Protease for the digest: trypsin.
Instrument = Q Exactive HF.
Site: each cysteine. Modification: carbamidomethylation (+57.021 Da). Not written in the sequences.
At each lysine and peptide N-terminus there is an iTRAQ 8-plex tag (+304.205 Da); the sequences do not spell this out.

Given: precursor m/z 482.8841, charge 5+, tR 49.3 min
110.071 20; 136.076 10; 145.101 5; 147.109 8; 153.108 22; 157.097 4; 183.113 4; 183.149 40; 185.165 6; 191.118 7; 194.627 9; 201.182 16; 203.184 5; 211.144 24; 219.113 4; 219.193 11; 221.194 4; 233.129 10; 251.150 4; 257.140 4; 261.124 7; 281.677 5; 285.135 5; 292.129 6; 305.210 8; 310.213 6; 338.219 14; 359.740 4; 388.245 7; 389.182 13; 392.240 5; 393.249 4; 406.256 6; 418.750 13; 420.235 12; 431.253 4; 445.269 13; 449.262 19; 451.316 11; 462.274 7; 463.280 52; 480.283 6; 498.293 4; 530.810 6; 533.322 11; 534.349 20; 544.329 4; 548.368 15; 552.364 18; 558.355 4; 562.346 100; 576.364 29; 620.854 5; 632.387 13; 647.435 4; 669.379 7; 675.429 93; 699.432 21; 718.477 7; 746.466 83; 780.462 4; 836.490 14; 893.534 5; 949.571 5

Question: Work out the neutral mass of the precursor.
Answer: Applying (m/z − 1.00728) × 5 yields 2409.384 Da.

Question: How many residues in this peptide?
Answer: Residues: 16.

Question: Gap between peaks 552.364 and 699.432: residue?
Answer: A difference of 147.068 is observed; it matches phenylalanine (F), residue mass 147.068.

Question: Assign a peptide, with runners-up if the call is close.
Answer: TGIPIVTSPYQIHFTK [very high, 99%]

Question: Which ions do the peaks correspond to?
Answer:
- b2, 463.280
- b3, 576.364
- y3, 699.432
- imm H, 110.071
- y2-18, 534.349
- y2, 552.364
- a3, 548.368
- y4, 836.490
- y4^2+, 418.750
- int(PYQ), 389.182
- b2-18, 445.269
- y1, 451.316
- imm Y, 136.076
- cleaved tag, 305.210
- y8^2+, 669.379
- y6-17^2+, 530.810
- int(PIV), 310.213
- b1, 406.256
- y7^2+, 620.854
- y5, 949.571
- b3-18, 558.355
- int(PIVTS), 498.293

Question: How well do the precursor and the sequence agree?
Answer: Using the theoretical m/z of 482.8849, one obtains an error of -1.7 ppm.

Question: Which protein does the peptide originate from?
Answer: Complement C3 (C3, Q2UVX4, Bos taurus), residues 343 to 358 (not unique: other genes encoding it, 11).

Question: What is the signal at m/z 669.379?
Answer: What appears at m/z 669.379 is y8^2+, namely the last 8 residues (PYQIHFTK), charge 2+.